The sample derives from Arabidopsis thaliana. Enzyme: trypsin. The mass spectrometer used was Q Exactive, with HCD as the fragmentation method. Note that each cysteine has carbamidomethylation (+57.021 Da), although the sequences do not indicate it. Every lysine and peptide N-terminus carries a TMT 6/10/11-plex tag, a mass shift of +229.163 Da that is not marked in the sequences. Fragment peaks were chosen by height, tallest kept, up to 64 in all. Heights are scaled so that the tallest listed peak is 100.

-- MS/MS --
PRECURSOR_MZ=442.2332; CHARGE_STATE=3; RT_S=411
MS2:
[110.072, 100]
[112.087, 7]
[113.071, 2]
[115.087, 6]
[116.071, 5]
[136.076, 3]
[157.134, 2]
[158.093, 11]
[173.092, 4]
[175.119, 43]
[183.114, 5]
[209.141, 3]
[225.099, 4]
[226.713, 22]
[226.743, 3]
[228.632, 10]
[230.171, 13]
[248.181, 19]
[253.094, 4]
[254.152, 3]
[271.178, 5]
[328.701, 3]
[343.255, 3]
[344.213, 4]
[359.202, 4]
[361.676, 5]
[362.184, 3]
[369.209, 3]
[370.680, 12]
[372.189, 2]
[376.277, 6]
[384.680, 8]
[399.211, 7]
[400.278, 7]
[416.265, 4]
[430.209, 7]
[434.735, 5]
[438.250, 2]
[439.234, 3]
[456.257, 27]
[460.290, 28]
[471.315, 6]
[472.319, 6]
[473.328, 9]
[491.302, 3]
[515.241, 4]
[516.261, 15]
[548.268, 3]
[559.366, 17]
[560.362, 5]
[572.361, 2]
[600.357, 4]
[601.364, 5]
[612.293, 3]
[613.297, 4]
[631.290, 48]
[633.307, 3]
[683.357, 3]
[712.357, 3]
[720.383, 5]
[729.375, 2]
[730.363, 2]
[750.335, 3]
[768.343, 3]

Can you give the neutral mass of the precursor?
Neutral mass = 3 × (m/z − 1.00728) = 1323.678 Da.

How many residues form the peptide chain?
10 residues in total.

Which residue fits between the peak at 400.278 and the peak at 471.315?
Gap: 71.037 | Match: alanine (A) | Residue mass: 71.037

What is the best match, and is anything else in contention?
{"LGAENPDSHR": 0.90}

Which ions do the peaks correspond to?
175.119: y1 | 399.211: y3 | 343.255: b1 | 400.278: b2 | 471.315: b3 | 600.357: b4 | 158.093: y1-NH3 | 572.361: a4 | 110.072: H immonium | 112.087: R-NH3 immonium | 230.171: cleaved tag